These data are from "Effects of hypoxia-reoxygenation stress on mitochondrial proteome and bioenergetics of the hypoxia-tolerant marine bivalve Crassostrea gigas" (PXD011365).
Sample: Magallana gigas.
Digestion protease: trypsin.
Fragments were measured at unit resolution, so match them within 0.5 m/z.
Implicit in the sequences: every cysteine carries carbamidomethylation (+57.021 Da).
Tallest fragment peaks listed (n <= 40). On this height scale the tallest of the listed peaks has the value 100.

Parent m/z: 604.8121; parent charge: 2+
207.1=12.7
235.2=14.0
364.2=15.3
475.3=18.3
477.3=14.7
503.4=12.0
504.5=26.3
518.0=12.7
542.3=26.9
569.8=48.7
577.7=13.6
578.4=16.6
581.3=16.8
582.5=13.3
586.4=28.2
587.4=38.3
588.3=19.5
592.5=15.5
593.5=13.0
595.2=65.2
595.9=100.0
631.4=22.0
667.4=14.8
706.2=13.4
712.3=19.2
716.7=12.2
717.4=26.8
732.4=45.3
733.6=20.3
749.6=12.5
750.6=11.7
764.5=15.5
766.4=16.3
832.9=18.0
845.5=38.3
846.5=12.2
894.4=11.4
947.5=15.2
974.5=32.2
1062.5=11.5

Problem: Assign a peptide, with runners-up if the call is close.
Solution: AYELTQQLDK (very high)

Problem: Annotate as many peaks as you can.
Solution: {"a2": 207.1, "b2": 235.2, "b3": 364.2, "b4": 477.3, "y4": 503.4, "b5": 578.4, "p-H2O 2+": 595.9, "y5": 631.4, "b6": 706.2, "y6": 732.4, "y6 13C": 733.6, "y7": 845.5, "y7 13C": 846.5, "b8": 947.5, "y8": 974.5, "b9": 1062.5}

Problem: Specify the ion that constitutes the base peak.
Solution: The signal at m/z 595.9 corresponds to p-H2O 2+, namely the whole peptide after loss of water.

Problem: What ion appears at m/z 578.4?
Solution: You are looking at b5 at m/z 578.4, which corresponds to the first 5 residues (AYELT), charge 1+.